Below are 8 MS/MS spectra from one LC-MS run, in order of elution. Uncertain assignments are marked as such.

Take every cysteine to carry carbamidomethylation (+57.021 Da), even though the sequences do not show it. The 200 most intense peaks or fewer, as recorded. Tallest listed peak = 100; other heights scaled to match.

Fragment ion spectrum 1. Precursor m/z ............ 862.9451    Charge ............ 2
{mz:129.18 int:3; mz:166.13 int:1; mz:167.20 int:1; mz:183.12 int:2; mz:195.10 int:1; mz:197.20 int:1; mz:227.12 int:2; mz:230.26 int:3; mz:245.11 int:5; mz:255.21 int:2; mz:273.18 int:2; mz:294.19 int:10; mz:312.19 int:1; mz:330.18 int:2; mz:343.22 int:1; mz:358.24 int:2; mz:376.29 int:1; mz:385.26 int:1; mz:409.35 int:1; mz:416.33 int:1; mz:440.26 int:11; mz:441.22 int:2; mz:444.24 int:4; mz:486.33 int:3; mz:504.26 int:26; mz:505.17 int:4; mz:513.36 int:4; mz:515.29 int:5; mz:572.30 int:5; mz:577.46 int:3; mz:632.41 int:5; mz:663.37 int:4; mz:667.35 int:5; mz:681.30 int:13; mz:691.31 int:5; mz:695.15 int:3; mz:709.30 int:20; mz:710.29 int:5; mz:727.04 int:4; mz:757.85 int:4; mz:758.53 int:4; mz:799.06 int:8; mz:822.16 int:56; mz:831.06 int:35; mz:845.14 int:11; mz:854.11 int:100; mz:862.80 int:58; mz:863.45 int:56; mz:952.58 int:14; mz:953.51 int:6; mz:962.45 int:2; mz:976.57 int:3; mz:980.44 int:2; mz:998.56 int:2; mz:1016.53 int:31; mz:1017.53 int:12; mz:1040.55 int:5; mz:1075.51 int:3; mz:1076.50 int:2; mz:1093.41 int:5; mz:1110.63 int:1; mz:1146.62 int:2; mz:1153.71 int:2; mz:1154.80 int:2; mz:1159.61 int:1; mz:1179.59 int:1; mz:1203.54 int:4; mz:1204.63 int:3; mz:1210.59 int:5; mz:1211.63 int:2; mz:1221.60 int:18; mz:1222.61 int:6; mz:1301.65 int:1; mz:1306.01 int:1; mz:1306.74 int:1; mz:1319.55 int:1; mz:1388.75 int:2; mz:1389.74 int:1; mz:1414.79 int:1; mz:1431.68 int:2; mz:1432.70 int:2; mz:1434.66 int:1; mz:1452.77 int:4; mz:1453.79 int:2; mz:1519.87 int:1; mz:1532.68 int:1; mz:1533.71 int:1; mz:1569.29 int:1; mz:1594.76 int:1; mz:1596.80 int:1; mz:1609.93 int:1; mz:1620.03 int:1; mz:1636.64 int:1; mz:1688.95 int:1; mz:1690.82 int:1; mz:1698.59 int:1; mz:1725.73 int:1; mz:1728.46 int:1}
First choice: [+42.0106]-VMGNAGHPSSLKPIM[+15.9949]K
Est. probability: 80%
Not ruled out: none of these - 20%
Precursor neutral mass: 1723.876 Da
Ions assigned: 129.18 = y1-H2O+; 245.11 = a2+; 255.21 = b2-H2O+; 273.18 = b2+; 294.19 = y2+; 444.24 = b4+; 486.33 = y4-H2O+; 504.26 = y4+; 505.17 = y4+ isotope; 515.29 = b5+; 572.30 = b6+; 577.46 = y10++; 632.41 = y5+; 681.30 = a7+; 691.31 = b7-H2O+; 709.30 = b7+; 710.29 = b7+ isotope; 727.04 = y14++; 854.11 = p-H2O++; 980.44 = b10+; 998.56 = y9-H2O+; 1016.53 = y9+; 1017.53 = y9+ isotope; 1075.51 = b11-H2O+; 1093.41 = b11+; 1153.71 = y10+; 1154.80 = y10+ isotope; 1203.54 = b12-H2O+; 1210.59 = y11+; 1211.63 = y11+ isotope; 1221.60 = b12+; 1222.61 = b12+ isotope; 1431.68 = b14+; 1432.70 = b14+ isotope; 1452.77 = y14+; 1453.79 = y14+ isotope

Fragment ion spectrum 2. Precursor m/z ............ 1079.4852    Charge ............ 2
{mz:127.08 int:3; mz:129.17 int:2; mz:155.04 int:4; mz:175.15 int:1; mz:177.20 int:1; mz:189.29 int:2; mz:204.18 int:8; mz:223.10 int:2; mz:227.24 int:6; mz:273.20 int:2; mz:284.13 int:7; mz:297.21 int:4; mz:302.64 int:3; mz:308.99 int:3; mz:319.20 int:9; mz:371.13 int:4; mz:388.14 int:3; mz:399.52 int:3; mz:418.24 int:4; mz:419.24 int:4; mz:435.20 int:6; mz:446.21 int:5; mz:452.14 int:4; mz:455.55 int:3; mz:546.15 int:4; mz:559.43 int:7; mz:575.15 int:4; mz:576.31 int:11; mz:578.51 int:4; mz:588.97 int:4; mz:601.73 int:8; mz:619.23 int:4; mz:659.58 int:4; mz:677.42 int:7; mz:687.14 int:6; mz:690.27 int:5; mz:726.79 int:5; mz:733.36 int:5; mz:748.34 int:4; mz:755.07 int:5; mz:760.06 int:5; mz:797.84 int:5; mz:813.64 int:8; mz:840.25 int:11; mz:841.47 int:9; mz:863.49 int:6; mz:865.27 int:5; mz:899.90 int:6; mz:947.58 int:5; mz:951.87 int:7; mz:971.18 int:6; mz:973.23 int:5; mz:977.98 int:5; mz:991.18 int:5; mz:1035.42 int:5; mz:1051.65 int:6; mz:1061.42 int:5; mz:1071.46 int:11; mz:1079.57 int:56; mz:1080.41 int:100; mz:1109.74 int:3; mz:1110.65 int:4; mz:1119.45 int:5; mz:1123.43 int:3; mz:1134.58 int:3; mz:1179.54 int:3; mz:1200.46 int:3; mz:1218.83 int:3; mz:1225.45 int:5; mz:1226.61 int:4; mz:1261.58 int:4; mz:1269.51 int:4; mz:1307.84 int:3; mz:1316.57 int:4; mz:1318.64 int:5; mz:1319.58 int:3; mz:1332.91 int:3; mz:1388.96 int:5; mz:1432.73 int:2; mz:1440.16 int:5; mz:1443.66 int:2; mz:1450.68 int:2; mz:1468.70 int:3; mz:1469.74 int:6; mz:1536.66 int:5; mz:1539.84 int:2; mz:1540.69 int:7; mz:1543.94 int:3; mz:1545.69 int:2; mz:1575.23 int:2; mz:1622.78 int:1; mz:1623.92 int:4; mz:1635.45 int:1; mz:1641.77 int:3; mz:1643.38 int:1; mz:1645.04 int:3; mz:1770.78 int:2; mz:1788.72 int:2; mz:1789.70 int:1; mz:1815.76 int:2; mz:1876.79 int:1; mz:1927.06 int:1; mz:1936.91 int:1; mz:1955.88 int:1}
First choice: GPESFTADQN[+0.9840]GNVYTGTVDGK
Est. probability: 90%
Theoretical neutral mass: 2156.9498 Da | Backbone bonds with an ion: 13 of 20 | Organism: Danio rerio | Precursor neutral mass: 2156.956 Da
Ions assigned: 127.08 = a2+; 129.17 = y1-H2O+; 155.04 = b2+; 204.18 = y2+; 284.13 = b3+; 319.20 = y3+; 371.13 = b4+; 418.24 = y4+; 576.31 = y6+; 619.23 = b6+; 677.42 = y7+; 690.27 = b7+; 1110.65 = y11+; 1225.45 = y12+; 1226.61 = y12+ isotope; 1318.64 = b13+; 1319.58 = b13+ isotope; 1450.68 = y14-H2O+; 1468.70 = y14+; 1539.84 = y15+; 1770.78 = y17-NH3+; 1927.06 = a19+; 1936.91 = b19-H2O+

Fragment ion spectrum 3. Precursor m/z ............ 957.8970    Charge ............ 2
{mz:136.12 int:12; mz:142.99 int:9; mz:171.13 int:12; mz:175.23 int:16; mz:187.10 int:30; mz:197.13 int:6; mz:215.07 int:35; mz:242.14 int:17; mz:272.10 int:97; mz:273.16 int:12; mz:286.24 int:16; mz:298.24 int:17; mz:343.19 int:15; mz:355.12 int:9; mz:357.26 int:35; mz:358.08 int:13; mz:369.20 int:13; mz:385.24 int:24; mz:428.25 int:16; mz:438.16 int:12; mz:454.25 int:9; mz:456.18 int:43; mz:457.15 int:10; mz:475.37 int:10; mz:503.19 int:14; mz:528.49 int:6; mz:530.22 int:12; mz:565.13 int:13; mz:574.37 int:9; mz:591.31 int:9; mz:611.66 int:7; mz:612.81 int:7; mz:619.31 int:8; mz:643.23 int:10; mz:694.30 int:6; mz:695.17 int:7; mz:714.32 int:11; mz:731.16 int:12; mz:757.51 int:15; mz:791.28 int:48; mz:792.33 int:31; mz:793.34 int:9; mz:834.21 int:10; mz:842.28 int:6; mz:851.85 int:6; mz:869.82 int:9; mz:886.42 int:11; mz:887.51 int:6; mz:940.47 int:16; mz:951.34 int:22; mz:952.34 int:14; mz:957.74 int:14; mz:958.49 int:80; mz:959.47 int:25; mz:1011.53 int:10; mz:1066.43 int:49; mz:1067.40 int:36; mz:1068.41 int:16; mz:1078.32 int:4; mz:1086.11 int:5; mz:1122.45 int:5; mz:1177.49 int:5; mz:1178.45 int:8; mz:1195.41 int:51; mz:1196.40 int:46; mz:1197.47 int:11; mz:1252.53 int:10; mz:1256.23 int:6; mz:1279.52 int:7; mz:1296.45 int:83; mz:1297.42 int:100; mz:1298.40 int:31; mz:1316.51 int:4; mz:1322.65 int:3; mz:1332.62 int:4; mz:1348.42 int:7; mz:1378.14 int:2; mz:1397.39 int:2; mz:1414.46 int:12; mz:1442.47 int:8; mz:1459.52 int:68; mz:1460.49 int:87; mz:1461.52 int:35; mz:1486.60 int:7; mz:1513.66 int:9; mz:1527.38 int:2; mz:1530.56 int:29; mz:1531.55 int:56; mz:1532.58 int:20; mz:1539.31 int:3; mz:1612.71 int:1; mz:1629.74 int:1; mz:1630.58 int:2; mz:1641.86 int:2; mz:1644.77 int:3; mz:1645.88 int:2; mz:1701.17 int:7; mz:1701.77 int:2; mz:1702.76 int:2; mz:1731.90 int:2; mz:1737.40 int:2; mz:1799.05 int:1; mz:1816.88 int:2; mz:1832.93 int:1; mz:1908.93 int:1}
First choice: DVGLAYTES[+27.9949]CPECTER
Est. probability: 90%
Theoretical neutral mass: 1913.7771 Da | Backbone bonds with an ion: 12 of 15 | Organism: Danio rerio | Precursor neutral mass: 1913.779 Da
Ions assigned: 136.12 = immonium Y; 175.23 = y1+; 187.10 = a2+; 197.13 = b2-H2O+; 215.07 = b2+; 272.10 = b3+; 357.26 = a4+; 385.24 = b4+; 428.25 = a5+; 438.16 = b5-H2O+; 456.18 = b5+; 457.15 = b5+ isotope; 565.13 = y4+; 591.31 = a6+; 619.31 = b6+; 694.30 = y5+; 791.28 = y6+; 792.33 = y6+ isotope; 951.34 = y7+; 952.34 = y7+ isotope; 1066.43 = y8+; 1067.40 = y8+ isotope; 1177.49 = y9-H2O+; 1178.45 = y9-NH3+; 1195.41 = y9+; 1196.40 = y9+ isotope; 1279.52 = y10-NH3+; 1296.45 = y10+; 1332.62 = b12-H2O+; 1442.47 = y11-NH3+; 1459.52 = y11+; 1530.56 = y12+

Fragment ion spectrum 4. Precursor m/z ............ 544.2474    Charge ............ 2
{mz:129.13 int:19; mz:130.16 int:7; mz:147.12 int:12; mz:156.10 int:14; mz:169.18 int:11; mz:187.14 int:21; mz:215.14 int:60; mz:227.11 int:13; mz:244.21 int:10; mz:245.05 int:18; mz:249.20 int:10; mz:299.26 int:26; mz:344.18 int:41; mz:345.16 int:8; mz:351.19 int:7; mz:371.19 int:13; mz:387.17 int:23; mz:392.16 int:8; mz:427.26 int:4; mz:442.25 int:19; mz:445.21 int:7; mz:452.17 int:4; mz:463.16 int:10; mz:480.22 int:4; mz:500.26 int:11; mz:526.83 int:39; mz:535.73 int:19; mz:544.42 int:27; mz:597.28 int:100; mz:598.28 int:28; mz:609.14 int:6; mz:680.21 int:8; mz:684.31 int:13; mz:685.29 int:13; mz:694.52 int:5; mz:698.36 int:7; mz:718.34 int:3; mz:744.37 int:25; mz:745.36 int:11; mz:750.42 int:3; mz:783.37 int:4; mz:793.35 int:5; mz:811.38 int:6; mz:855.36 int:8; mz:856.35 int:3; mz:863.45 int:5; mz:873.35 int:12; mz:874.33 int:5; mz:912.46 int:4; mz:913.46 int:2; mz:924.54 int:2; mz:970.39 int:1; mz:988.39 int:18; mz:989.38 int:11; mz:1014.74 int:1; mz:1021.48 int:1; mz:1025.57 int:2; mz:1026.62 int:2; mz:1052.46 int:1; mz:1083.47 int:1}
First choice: VDEFPLCAH
Est. probability: 99%
Theoretical neutral mass: 1086.4804 Da | Backbone bonds with an ion: 8 of 8 | Organism: Danio rerio | Precursor neutral mass: 1086.480 Da
Ions assigned: 156.10 = y1+; 187.14 = a2+; 215.14 = b2+; 227.11 = y2+; 299.26 = y5++; 344.18 = b3+; 387.17 = y3+; 500.26 = y4+; 597.28 = y5+; 598.28 = y5+ isotope; 744.37 = y6+; 745.36 = y6+ isotope; 855.36 = y7-H2O+; 856.35 = y7-H2O+ isotope; 873.35 = y7+; 874.33 = y7+ isotope; 970.39 = y8-H2O+; 988.39 = y8+; 989.38 = y8+ isotope

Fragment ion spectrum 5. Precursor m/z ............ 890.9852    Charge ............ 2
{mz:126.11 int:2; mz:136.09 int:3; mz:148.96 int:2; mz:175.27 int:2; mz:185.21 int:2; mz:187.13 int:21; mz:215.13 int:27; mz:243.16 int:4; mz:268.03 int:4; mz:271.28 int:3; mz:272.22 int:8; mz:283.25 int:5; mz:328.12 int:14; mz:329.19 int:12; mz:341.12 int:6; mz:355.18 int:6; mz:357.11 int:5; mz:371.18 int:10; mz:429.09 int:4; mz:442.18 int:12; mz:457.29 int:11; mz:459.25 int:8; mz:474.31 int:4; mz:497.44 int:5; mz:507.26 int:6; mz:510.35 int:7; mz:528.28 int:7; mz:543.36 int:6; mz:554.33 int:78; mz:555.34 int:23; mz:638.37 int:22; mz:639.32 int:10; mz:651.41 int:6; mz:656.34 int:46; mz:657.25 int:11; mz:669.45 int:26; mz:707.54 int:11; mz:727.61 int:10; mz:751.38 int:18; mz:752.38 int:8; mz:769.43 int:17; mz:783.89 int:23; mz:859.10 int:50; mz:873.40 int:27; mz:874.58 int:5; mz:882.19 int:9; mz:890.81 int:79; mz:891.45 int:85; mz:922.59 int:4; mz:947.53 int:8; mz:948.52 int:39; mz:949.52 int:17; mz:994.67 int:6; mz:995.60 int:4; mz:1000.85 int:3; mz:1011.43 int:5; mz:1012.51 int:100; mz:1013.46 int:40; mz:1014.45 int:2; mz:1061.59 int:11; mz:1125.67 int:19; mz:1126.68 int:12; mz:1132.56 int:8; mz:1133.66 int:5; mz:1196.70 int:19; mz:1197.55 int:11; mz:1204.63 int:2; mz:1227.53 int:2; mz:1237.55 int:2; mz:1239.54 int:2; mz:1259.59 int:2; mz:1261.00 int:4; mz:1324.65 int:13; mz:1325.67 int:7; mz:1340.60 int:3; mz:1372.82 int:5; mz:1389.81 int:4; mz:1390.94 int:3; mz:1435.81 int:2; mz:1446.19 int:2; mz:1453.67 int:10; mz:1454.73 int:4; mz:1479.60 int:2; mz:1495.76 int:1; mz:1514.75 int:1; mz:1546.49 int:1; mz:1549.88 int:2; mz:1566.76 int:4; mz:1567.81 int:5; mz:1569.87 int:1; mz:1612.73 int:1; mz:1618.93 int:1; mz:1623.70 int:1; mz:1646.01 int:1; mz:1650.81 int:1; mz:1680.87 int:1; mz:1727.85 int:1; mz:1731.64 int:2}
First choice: TIIEQALPM[+15.9949]VN[+0.9840]GPKPR
Est. probability: 90%
Not ruled out: TIIEQALP[+15.9949]MVN[+0.9840]GPKPR - 5%
Theoretical neutral mass: 1779.9553 Da | Backbone bonds with an ion: 10 of 15 | Organism: Danio rerio | Precursor neutral mass: 1779.956 Da
Ions assigned, assuming the first: 187.13 = a2+; 215.13 = b2+; 272.22 = y2+; 328.12 = b3+; 457.29 = b4+; 497.44 = y4+; 554.33 = y5+; 555.34 = y5+ isotope; 638.37 = b6-H2O+; 651.41 = y6-H2O+; 656.34 = b6+; 657.25 = b6+ isotope; 669.45 = y6+; 727.61 = y13++; 751.38 = b7-H2O+ or y7-NH3+; 769.43 = b7+; 783.89 = y14++; 882.19 = p-H2O++; 1012.51 = y9+; 1125.67 = y10+; 1126.68 = y10+ isotope; 1196.70 = y11+; 1197.55 = y11+ isotope; 1227.53 = b11+; 1324.65 = y12+; 1325.67 = y12+ isotope; 1453.67 = y13+; 1454.73 = y13+ isotope; 1566.76 = y14+

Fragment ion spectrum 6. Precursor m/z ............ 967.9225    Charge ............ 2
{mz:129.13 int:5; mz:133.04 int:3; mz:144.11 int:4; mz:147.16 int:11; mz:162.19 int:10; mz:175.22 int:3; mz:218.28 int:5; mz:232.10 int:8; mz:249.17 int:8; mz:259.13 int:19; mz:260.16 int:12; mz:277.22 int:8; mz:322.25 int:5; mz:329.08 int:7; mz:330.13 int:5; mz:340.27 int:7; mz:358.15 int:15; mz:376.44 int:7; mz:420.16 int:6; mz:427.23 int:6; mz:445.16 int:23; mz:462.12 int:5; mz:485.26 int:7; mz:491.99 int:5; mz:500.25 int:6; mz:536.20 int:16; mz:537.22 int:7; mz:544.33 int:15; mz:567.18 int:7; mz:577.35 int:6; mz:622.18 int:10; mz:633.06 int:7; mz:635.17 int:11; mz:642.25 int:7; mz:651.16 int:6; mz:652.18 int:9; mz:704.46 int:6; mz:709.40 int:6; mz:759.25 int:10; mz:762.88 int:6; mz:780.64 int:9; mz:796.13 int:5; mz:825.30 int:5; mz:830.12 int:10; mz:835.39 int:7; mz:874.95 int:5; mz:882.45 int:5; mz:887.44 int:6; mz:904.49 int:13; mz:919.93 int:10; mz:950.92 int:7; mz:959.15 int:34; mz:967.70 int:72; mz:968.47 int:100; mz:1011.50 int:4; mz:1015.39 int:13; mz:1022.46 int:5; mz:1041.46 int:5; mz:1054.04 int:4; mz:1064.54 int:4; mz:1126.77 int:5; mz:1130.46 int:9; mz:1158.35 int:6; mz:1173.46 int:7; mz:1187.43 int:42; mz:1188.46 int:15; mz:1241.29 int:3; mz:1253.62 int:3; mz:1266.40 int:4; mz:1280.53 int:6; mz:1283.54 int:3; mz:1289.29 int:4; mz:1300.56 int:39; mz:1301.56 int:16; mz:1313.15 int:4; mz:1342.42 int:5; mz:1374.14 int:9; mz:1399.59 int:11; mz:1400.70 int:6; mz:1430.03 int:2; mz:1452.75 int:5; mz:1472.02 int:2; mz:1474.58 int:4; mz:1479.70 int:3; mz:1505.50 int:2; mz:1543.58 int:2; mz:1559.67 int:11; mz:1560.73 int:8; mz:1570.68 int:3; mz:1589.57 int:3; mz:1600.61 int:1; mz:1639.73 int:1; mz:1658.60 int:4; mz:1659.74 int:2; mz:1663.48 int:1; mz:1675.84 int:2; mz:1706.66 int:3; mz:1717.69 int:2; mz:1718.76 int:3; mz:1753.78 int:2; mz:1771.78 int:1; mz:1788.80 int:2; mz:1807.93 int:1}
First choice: [+42.0106]-FSVCVLGDQQHCDEAK
Est. probability: 85%
Not ruled out: none of these - 15%
Theoretical neutral mass: 1933.8298 Da | Backbone bonds with an ion: 13 of 15 | Organism: Danio rerio | Precursor neutral mass: 1933.830 Da
Ions assigned: 129.13 = y1-H2O+; 147.16 = y1+; 162.19 = a1+; 249.17 = a2+; 259.13 = b2-H2O+; 277.22 = b2+; 358.15 = b3-H2O+; 445.16 = y4-NH3+; 462.12 = y4+; 536.20 = b4+; 537.22 = b4+ isotope; 622.18 = y5+; 635.17 = b5+; 759.25 = y6+; 830.12 = y14++; 887.44 = y7+; 959.15 = p-H2O++; 1015.39 = y8+; 1130.46 = y9+; 1187.43 = y10+; 1188.46 = y10+ isotope; 1283.54 = y11-NH3+; 1300.56 = y11+; 1301.56 = y11+ isotope; 1399.59 = y12+; 1400.70 = y12+ isotope; 1559.67 = y13+; 1560.73 = y13+ isotope; 1570.68 = b13-H2O+; 1658.60 = y14+; 1659.74 = y14+ isotope; 1717.69 = b14+; 1771.78 = b15-NH3+; 1788.80 = b15+

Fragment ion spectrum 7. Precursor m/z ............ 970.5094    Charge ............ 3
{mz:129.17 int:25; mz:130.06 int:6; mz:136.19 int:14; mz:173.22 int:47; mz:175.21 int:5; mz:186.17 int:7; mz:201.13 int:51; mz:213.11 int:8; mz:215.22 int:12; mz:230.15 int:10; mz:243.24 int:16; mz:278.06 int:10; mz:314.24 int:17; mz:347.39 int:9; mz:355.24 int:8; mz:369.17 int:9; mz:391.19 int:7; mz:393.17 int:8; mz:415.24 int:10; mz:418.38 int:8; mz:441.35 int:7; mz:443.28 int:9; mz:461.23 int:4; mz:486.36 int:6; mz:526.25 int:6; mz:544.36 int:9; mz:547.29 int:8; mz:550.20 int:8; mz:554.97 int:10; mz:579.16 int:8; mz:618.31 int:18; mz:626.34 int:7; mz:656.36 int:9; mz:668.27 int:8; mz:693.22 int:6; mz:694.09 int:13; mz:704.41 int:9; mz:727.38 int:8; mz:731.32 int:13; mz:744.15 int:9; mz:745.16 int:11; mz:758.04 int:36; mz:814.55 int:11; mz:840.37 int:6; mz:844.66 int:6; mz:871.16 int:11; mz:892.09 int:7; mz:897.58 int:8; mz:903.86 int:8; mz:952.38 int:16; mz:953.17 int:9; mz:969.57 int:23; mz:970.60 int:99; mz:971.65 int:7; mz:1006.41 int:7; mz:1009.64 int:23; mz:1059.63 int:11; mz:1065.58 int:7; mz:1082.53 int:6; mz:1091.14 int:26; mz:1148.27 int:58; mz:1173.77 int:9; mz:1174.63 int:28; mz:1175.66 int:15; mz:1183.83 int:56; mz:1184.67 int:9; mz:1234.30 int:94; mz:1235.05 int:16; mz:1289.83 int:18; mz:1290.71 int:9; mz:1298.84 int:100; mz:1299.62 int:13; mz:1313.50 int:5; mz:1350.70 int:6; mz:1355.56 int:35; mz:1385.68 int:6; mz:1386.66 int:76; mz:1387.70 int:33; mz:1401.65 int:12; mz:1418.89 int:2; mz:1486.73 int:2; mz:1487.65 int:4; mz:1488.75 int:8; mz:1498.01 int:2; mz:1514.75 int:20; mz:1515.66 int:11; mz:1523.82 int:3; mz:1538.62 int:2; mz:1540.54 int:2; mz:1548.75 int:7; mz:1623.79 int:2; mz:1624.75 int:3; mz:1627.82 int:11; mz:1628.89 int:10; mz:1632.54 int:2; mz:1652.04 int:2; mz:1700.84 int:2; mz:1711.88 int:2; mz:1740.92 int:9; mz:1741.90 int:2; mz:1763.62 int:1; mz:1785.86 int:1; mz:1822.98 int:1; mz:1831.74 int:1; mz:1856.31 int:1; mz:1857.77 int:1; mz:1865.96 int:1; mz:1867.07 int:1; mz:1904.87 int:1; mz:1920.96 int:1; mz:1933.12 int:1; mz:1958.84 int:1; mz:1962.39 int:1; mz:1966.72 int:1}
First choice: SLIETANYNYIIKPS[+27.9949]DSGALIAEATVK
Est. probability: 85%
Not ruled out: none of these - 15%
Theoretical neutral mass: 2908.5070 Da | Backbone bonds with an ion: 20 of 26 | Organism: Danio rerio | Precursor neutral mass: 2908.506 Da
Ions assigned: 129.17 = y1-H2O+; 136.19 = immonium Y; 173.22 = a2+; 201.13 = b2+; 314.24 = b3+; 347.39 = y3+; 415.24 = a4+; 418.38 = y4+; 443.28 = b4+; 526.25 = b5-H2O+; 544.36 = b5+; 547.29 = y5+; 618.31 = y6+; 694.09 = y14++; 731.32 = y7+; 758.04 = y15++; 814.55 = y16++; 844.66 = y8+; 871.16 = y17++; 897.58 = y9-H2O+; 903.86 = y25+++; 952.38 = y18++; 1006.41 = b9+; 1009.64 = y19++; 1059.63 = y11+; 1091.14 = y20++; 1148.27 = y21++; 1174.63 = y12+; 1175.66 = y12+ isotope; 1183.83 = y22++; 1234.30 = y23++; 1289.83 = y24-H2O++ or y13+; 1298.84 = y24++; 1355.56 = y25++; 1386.66 = y14+; 1387.70 = y14+ isotope; 1514.75 = y15+; 1515.66 = y15+ isotope; 1523.82 = b13+; 1627.82 = y16+; 1628.89 = y16+ isotope; 1740.92 = y17+; 1741.90 = y17+ isotope

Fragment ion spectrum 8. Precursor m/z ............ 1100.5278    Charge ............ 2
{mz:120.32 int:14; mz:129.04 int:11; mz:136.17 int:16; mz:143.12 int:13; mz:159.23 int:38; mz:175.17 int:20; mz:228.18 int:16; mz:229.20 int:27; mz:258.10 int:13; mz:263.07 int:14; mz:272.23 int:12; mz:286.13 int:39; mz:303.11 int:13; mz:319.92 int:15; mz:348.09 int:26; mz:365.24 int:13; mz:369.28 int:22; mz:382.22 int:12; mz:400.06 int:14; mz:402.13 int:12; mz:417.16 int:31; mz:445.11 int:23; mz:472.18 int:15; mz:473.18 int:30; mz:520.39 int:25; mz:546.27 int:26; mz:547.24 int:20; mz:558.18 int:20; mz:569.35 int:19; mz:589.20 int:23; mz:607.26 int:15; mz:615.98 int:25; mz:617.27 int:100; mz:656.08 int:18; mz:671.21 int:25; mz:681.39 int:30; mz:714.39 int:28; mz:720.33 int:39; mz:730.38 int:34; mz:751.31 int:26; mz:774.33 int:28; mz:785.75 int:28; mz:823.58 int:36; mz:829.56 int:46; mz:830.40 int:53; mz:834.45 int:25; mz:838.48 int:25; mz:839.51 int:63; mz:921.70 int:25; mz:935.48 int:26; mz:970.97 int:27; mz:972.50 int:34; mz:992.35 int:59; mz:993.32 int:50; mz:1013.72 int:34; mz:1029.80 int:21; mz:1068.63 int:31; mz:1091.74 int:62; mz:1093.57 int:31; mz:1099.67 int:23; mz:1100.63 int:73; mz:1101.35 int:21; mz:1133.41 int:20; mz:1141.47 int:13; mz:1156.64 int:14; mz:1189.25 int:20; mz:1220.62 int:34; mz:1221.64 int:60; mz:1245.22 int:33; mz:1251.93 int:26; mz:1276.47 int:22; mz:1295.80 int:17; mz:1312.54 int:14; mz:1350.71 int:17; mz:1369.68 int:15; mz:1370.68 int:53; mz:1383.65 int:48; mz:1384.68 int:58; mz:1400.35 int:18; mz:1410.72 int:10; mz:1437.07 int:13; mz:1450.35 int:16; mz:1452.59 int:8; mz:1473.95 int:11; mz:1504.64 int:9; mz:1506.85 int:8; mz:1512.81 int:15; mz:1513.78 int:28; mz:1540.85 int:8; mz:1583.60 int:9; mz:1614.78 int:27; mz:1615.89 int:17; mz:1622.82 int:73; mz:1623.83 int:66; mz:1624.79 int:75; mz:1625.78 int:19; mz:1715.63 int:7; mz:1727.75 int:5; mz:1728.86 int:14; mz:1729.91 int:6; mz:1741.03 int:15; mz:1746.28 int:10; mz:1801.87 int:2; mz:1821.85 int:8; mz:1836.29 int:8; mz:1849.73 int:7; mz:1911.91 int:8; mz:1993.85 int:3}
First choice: GLDWNTEYEVYVIAENQR with an M+1 precursor
Est. probability: 90%
Not ruled out: GLDWN[+0.9840]TEYEVYVIAENQR - 5%
Theoretical neutral mass: 2198.0280 Da | Backbone bonds with an ion: 13 of 17 | Organism: Danio rerio | Precursor neutral mass: 2199.041 Da (M+1 peak)
Ions assigned, assuming the first: 136.17 = immonium Y; 143.12 = a2+; 159.23 = immonium W; 175.17 = y1+; 258.10 = a3+; 286.13 = b3+; 303.11 = y2+; 417.16 = y3+; 472.18 = b4+; 546.27 = y4+; 558.18 = a5+; 569.35 = b5-NH3+; 617.27 = y5+; 730.38 = y6+; 829.56 = y7+; 992.35 = y8+; 1220.62 = y10+; 1370.68 = b11+; 1383.65 = y11+; 1452.59 = b12-NH3+; 1512.81 = y12+; 1727.75 = y14+

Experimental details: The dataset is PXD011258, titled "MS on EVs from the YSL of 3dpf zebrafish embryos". Source organism: Danio rerio. Embryos dissociated with collagenase I; exosomes isolated from supernatant by ultracentrifugation; GFP-trap enrichment; nanoLC C18 100 min gradient on Orbitrap Fusion, HCD with ion trap MS2. Sample details: material: extracellular vesicles. enzyme=trypsin. Instrument used: LTQ Orbitrap. Fragmentation used: HCD. The fragment scans are low resolution (about ±0.5 m/z).